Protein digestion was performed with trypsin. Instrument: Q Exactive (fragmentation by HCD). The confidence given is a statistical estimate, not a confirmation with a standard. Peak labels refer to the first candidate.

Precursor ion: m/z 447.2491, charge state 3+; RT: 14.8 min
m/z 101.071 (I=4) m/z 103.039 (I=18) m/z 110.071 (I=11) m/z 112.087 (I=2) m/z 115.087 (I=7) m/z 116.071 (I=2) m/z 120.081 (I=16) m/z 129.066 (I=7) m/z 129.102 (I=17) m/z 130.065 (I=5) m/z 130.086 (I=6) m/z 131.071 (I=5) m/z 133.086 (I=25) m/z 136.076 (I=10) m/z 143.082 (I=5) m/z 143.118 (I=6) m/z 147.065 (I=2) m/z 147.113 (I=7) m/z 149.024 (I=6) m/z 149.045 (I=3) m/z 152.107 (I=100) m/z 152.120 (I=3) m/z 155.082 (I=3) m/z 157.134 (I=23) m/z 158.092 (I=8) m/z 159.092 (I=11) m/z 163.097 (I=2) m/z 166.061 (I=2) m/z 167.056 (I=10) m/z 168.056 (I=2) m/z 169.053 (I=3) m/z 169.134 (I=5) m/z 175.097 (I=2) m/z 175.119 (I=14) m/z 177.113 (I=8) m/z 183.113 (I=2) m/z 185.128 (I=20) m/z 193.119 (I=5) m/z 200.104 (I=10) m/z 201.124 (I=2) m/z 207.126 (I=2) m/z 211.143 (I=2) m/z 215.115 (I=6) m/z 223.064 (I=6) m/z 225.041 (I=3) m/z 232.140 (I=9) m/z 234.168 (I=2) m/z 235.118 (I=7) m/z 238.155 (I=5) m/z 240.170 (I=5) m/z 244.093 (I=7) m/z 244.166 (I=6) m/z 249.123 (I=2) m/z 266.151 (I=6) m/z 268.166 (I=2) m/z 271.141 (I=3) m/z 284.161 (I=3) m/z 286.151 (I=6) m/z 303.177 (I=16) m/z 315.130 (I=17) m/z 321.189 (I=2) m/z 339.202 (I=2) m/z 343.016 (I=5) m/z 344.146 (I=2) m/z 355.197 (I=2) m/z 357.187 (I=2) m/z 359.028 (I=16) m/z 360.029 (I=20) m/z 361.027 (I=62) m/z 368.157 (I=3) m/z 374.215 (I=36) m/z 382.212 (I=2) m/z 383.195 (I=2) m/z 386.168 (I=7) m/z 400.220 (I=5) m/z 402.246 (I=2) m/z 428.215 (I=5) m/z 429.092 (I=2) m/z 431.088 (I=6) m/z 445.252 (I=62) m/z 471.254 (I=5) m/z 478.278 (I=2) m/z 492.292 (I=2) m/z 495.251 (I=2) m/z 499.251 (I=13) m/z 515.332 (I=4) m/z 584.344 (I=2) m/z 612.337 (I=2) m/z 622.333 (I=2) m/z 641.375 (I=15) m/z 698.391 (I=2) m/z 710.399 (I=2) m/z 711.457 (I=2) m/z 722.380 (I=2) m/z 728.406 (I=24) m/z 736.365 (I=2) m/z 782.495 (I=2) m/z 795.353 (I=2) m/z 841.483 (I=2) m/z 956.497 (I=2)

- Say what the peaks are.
  175.12 y(1) +R; 232.14 y(2) +G; 303.18 y(3) +A; 374.22 y(4) +A; 445.25 y(5) +A; 641.38 y(6) +K[Crotonyl]; 321.19 y(6)^2+; 728.41 y(7) +S; 841.48 y(8) +I; 185.13 b(2) +IA; 499.25 b(6); 612.34 b(7) +I; 158.09 y(1)-NH3; 215.12 y(2)-NH3; 286.15 y(3)-NH3; 357.19 y(4)-NH3; 710.40 y(7)-H2O; 238.16 b(3)-H2O; 157.13 a(2); 471.25 a(6); 584.34 a(7); 200.10 internal-AAG; 244.09 internal-GAD; 271.14 internal-AAGA; 315.13 internal-AGAD; 339.20 internal-K[Crotonyl]AA; 355.20 internal-SK[Crotonyl]A; 112.09 Imm-R-NH3

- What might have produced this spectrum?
  1. IAAGADISK[Crotonyl]AAAGR (confidence 99%)

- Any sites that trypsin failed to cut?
  No missed cleavages.

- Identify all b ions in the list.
  b2, b6 and b7.